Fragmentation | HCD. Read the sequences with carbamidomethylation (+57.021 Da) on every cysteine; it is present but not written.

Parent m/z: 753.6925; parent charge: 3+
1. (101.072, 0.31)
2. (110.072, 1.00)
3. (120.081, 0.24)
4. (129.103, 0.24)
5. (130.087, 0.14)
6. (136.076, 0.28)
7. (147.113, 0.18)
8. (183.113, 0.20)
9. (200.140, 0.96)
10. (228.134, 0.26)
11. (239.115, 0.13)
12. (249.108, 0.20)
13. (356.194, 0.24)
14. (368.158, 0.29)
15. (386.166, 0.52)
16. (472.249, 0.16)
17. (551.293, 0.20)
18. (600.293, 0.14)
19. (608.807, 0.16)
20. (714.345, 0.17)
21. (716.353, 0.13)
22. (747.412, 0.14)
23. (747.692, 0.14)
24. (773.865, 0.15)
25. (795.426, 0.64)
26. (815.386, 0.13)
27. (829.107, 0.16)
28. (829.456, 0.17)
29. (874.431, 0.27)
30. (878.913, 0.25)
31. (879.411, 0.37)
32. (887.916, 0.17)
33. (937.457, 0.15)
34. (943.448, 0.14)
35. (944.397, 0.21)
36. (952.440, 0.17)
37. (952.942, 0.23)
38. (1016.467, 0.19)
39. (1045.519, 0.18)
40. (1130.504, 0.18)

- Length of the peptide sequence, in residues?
  The peptide is 18 residues long.

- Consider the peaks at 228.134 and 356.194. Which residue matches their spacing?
  A residue mass of 128.059, that of glutamine (Q), matches the observed gap of 128.060.

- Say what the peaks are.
  - Q immonium, 101.072
- H immonium, 110.072
- F immonium, 120.081
- a2, 200.140
- b2, 228.134
- int(HT), 239.115
- y2, 249.108
- b3, 356.194
- y3-H2O, 368.158
- y3, 386.166
- b7++, 472.249
- b9-NH3++, 600.293
- b9++, 608.807
- y6, 714.345
- p-H2O+++, 747.692
- b13-NH3++, 815.386
- y14++, 878.913
- b14-NH3++, 879.411
- b14++, 887.916
- b15++, 937.457
- y15-H2O++, 943.448
- y8, 944.397
- y15++, 952.440
- y15++ iso1, 952.942
- y16++, 1016.467
- y10, 1130.504

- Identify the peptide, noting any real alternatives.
  NLQFHRFWSVDDTQVHTE
Conf.: near certain

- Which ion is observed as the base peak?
  Ion H immonium is the peak at m/z 110.072: the immonium ion of histidine.

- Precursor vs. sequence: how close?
  Compared with the calculated m/z (753.6908), the error amounts to +2.3 ppm.